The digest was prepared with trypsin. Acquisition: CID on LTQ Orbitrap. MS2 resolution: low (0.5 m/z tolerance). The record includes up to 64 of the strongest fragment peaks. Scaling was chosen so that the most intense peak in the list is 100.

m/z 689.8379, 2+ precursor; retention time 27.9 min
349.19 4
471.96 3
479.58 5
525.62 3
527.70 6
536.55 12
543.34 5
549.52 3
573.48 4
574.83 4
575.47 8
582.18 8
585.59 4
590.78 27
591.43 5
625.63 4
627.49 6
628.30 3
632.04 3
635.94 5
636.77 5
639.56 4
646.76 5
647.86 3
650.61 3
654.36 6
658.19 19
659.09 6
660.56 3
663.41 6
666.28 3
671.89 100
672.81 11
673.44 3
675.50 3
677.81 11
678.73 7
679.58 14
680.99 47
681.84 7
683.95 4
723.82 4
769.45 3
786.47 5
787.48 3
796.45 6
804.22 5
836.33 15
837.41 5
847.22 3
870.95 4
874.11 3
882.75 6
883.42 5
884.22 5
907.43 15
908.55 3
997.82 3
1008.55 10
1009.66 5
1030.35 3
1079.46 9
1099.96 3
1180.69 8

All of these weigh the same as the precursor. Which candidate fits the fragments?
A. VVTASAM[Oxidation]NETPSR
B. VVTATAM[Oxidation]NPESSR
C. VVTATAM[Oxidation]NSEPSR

Chosen: B (VVTATAM[Oxidation]NPESSR).

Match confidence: almost certain
Annotation:
349.19: y_3+
575.47: y_5+
836.33: y_7+
907.43: y_8+
1008.55: y_9+
1079.46: y_10+
1180.69: y_11+
590.78: y_11++
543.34: b_6+
786.47: b_8-H2O+
883.42: b_9-H2O+
680.99: p-H2O++
837.41: y_7+ iso1
908.55: y_8+ iso1
1009.66: y_9+ iso1